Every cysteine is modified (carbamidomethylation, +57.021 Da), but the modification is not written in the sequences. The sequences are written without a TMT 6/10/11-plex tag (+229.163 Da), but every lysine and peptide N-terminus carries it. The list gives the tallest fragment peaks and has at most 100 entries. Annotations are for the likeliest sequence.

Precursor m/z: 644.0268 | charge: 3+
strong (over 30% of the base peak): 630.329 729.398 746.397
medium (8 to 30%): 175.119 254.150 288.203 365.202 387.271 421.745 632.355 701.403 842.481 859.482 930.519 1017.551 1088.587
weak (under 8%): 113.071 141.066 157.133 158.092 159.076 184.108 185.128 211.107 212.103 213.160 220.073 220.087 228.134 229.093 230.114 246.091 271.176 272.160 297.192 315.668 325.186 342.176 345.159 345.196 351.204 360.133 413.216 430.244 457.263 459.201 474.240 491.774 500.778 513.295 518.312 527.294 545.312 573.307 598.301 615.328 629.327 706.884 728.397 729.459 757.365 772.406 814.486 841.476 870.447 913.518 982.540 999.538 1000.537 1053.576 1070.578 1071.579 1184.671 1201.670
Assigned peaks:
175.119: y(1)+ +R
288.203: y(2)+ +L
387.271: y(3)+ +V
518.312: y(4)+ +M
632.355: y(5)+ +N
746.397: y(6)+ +N
859.482: y(7)+ +L
430.244: y(7)++
930.519: y(8)+ +A
1017.551: y(9)+ +S
1088.587: y(10)+ +A
1201.670: y(11)+ +L
345.196: b(1)+ +D
474.240: b(2)+ +E
573.307: b(3)+ +V
630.329: b(4)+ +G
729.398: b(5)+ +V
842.481: b(6)+ +L
913.518: b(7)+ +A
1071.579: b(9)+ +SA
1184.671: b(10)+ +L
158.092: y(1)-NH3+
271.176: y(2)-NH3+
615.328: y(5)-NH3+
999.538: y(9)-H2O+
1070.578: y(10)-H2O+
982.540: b(8)-H2O+
1053.576: b(9)-H2O+
545.312: a(3)+
701.403: a(5)+
814.486: a(6)+
141.066: int(AS-H2O)
157.133: int(LA-CO)
159.076: int(AS)
185.128: int(LA)
212.103: int(ASA-H2O)
213.160: int(VL)
228.134: int(LN)
229.093: int(NN)
230.114: int(ASA)
246.091: int(NM)
254.150: int(LAS-H2O)
272.160: int(LAS)
342.176: int(LNN)
345.159: int(NMV)
360.133: int(NNM)
413.216: int(ALNN)
459.201: int(NNMV)
Peptide call: DEVGVLASALNNMVLR 99%
Modified residues: only the fixed ones
Monoisotopic mass: 1929.0556 Da
Share of listed intensity explained: 84%
Cleavages seen: 15 of 15
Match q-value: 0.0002
Residues whose order the peaks leave open: none

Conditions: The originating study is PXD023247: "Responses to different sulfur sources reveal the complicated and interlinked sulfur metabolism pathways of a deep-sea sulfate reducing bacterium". The sample was prepared from Oceanidesulfovibrio marinus. The sample: run type: fraction series; strain: CS1; material: cells. Peptides were generated by digestion with trypsin. For these measurements the instrument was Q Exactive Plus and fragmentation was done by HCD.